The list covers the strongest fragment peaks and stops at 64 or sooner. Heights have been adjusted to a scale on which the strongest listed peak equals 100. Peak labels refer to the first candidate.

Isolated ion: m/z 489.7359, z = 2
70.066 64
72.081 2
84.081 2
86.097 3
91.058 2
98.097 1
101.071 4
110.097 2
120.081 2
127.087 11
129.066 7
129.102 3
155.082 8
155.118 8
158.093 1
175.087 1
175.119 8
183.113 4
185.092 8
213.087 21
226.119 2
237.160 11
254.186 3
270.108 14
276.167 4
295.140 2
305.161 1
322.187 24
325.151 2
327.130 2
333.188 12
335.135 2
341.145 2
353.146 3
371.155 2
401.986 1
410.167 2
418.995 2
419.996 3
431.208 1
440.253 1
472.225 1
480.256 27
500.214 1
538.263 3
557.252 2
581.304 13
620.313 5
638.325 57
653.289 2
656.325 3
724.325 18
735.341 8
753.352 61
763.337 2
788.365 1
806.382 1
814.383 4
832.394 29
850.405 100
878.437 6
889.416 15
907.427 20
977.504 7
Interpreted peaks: y1 at 175.119, y2 at 276.167, y3 at 333.188, y4 at 480.256, y5 at 581.304, y6 at 638.325, y7 at 753.352, y8 at 850.405, y9 at 907.427, b2 at 129.066, b3 at 226.119, b4 at 341.145, y1-NH3 at 158.093, y6-H2O at 620.313, y7-H2O at 735.341, y8-H2O at 832.394, y9-H2O at 889.416, a2 at 101.071, internal GP-CO at 127.087, internal GP at 155.082, internal PD-CO at 185.092, internal PD at 213.087, internal GPD at 270.108, internal GPDG at 327.130, internal PDGT at 371.155, immonium P at 70.066, immonium F at 120.081
Plausible peptides:
- AGPDGTFGTR - confident, 99%
Mods: none | Formula: C41H63N13O15 | Precursor error: +0.6 ppm | Matched intensity: 79% | Organism: Candidatus Nitrosocaldus | Measured neutral mass: 977.457 Da | Peptide ends: one end was not made by the enzyme | Stretches of unproven order: none

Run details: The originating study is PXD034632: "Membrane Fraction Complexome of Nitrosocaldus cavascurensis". Species sampled: Candidatus Nitrosocaldus cavascurensis. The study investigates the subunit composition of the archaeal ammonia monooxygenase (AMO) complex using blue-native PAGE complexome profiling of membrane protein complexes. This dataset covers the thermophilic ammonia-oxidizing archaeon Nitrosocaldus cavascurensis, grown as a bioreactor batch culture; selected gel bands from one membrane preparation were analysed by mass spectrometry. The sample: material: cell membrane fraction; medium: freshwater medium with 1 mM ammonium chloride and 1 mM pyruvate; setting: bioreactor batch culture at 68 °C, pH 7.0; extract: n-dodecyl-beta-D-maltoside solubilized membrane proteins, blue-native PAGE gel bands. The proteins had been digested by trypsin. MS/MS acquired on Q Exactive HF. Charge deconvolution was applied to those fragments whose charge was readable.